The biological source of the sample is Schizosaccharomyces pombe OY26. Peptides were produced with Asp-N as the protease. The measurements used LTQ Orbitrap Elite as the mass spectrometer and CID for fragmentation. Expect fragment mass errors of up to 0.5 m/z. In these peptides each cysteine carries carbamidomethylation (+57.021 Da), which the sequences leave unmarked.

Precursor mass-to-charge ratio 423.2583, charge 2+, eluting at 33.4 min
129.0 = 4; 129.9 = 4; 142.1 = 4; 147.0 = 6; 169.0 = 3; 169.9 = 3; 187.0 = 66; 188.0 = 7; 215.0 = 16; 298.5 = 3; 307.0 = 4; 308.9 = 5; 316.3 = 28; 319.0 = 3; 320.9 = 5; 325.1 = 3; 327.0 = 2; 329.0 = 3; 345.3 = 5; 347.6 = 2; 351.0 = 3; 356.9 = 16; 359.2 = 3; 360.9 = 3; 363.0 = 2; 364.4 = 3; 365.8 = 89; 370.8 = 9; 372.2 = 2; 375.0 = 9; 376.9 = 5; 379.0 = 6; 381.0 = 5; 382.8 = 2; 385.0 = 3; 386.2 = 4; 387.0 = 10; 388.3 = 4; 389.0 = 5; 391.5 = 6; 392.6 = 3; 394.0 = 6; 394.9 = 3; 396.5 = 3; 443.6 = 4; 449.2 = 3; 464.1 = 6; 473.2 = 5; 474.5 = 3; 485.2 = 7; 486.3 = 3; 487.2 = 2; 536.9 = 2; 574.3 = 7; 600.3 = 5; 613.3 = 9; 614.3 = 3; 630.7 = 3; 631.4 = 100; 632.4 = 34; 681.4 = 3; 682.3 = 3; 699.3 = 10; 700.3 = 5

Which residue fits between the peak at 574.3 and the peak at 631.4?
Between the peaks lies a gap of 57.1, matching glycine (G), for which the residue mass is 57.0.

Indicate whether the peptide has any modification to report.
None to report.

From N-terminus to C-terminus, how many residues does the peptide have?
8 residues long.

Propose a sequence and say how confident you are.
DVGTKVVK (confidence 0.99)

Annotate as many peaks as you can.
147.0: y1, 187.0: a2, 215.0: b2, 316.3: y6 2+, 345.3: y3, 356.9: y7-H2O 2+, 365.8: y7 2+, 574.3: y5, 600.3: b6, 613.3: y6-H2O, 631.4: y6, 632.4: y6 13C, 681.4: b7-H2O, 699.3: b7, 700.3: b7 13C

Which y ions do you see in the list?
y1, y3, y5, y6 and y7.

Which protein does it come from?
Small ribosomal subunit protein eS1B (rps102, O94438), residues 237 to 244.

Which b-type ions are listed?
b2, b6 and b7.

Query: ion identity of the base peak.
The peak at m/z 631.4 is y6: the last 6 residues (GTKVVK), charge 1+.